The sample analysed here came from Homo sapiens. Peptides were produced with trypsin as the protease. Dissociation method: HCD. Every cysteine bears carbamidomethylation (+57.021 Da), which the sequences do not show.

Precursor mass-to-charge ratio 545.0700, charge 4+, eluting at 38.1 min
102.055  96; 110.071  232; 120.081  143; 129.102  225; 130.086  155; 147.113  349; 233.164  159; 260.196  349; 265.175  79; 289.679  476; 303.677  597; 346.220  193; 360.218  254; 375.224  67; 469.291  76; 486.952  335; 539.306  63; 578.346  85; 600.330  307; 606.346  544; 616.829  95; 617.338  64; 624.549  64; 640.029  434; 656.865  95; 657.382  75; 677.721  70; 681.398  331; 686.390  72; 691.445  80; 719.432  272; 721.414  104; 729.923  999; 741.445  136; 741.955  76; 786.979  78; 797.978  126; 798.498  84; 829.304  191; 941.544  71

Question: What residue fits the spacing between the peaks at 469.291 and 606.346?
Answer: The gap equals 137.055 and corresponds to histidine (H), which has a residue mass of 137.059.

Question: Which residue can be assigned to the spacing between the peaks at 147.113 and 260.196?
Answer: Observed 113.083, residue mass 113.084, matched to leucine or isoleucine (L/I).

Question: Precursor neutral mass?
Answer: 2176.251 Da, obtained as 4 × (m/z − 1.00728).

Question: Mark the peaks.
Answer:
729.923	y13^2+
303.677	b5^2+
606.346	b5
640.029	b17^3+
147.113	y1
260.196	y2
486.952	y13^3+
681.398	y12^2+
719.432	b6
360.218	b6^2+
110.071	H immonium
129.102	y1-H2O
130.086	y1-NH3
741.445	b13^2+
797.978	b14^2+
721.414	y13-NH3^2+
102.055	E immonium
469.291	b4
677.721	b18^3+
375.224	y3

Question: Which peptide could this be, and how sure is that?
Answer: AQRLHLPPVRLAELHADLK
Probability: 99%